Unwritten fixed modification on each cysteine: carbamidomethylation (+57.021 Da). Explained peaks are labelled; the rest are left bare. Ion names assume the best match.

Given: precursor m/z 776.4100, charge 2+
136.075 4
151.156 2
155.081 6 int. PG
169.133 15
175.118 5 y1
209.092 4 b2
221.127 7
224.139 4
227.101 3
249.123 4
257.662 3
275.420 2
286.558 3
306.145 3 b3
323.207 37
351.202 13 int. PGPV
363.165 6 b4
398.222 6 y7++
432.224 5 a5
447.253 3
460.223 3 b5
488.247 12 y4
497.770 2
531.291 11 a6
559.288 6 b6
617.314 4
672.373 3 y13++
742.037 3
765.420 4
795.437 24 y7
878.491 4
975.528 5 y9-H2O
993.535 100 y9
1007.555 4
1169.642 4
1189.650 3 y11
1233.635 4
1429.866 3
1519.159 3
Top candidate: [Gln->pyro-Glu]-QPPGPVPTPPLPSER (99%)
Modifications: cyclisation to pyroglutamate on the N-terminus
Formula: C71H110N18O21
Monoisotopic mass: 1550.8093 Da
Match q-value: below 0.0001
Residues whose order the peaks leave open: Q1-P2, P7-T8, P9-L11, P12-E14

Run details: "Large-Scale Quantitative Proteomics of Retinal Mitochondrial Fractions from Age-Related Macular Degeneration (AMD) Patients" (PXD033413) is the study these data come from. The sample material stems from Homo sapiens. Conditions of this sample: material: retinal pigment epithelium, organelle-enriched fraction; clinical group: no AMD (Minnesota Grading System stage 1). The proteins had been digested by trypsin. The mass spectrometer used for acquisition was Orbitrap Fusion Lumos.